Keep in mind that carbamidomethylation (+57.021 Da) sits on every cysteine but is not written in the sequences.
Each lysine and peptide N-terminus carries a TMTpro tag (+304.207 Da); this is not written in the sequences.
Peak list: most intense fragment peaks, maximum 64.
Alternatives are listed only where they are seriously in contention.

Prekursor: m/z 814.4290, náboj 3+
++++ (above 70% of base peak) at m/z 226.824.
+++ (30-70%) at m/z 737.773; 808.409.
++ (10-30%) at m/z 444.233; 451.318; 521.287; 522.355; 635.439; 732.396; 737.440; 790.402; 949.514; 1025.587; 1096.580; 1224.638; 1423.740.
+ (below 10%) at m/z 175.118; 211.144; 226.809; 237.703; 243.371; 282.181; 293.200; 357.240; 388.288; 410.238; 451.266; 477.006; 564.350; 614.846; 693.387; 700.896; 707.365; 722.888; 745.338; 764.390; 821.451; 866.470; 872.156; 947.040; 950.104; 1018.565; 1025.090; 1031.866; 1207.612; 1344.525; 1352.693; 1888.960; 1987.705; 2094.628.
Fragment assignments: 175.118 -> y1 +R, 451.266 -> y3 +YL, 564.350 -> y4 +L, 693.387 -> y5 +E, 821.451 -> y6 +Q, 949.514 -> y7 +Q, 1096.580 -> y8 +F, 1224.638 -> y9 +Q, 1352.693 -> y10 +Q, 1423.740 -> y11 +A, 521.287 -> b2 +TD, 707.365 -> b3 +W, 808.409 -> b4 +T, 1018.565 -> b6 +PL, 1207.612 -> y9-NH3, 790.402 -> b4-H2O, 282.181 -> PLA internal, 410.238 -> PLAQ internal
First choice: TDWTPLAQQFQQELYLR (prob. 0.99)
Chemical formula: C106[13C]7H170N26[15N]2O32
Share of listed intensity explained: 33%
Observed mass: 2440.265 Da

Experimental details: The sample was digested using trypsin. Data were collected on Orbitrap Fusion Lumos.